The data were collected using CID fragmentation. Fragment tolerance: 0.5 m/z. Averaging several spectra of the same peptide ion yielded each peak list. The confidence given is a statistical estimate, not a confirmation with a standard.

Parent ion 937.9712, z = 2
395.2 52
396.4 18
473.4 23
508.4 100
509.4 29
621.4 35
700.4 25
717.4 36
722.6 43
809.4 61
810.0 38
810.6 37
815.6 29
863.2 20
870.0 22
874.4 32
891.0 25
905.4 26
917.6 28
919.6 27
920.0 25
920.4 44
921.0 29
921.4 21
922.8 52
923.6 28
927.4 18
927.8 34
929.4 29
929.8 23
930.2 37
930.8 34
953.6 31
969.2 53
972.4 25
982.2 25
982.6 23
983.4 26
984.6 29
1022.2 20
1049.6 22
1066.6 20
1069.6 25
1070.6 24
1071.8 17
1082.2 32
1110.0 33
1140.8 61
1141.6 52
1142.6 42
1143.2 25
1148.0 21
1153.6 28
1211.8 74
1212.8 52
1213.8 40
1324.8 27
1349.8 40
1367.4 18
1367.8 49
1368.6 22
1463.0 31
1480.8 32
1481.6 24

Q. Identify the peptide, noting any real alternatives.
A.
1. SM[+15.9949]TSGAIAAM[+15.9949]LSTILYGR - 0.99

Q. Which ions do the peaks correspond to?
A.
- 395.2: y3
- 508.4: y4
- 621.4: y5
- 722.6: y6
- 809.4: y7
- 922.8: y8
- 1069.6: y9
- 1140.8: y10
- 1211.8: y11
- 1324.8: y12
- 953.6: b10
- 1066.6: b11
- 1153.6: b12
- 1367.8: b14
- 1480.8: b15
- 717.4: b8-H2O
- 1349.8: b14-H2O
- 929.4: parent-H2O(2+)
- 396.4: y3 M+1
- 509.4: y4 M+1
- 1212.8: y11 M+1

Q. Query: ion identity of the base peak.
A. m/z 508.4 corresponds to y4, i.e. the last 4 residues (LYGR), charge 1+.

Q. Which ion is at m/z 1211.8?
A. The m/z 1211.8 peak is y11, meaning the last 11 residues (AAMLSTILYGR), charge 1+.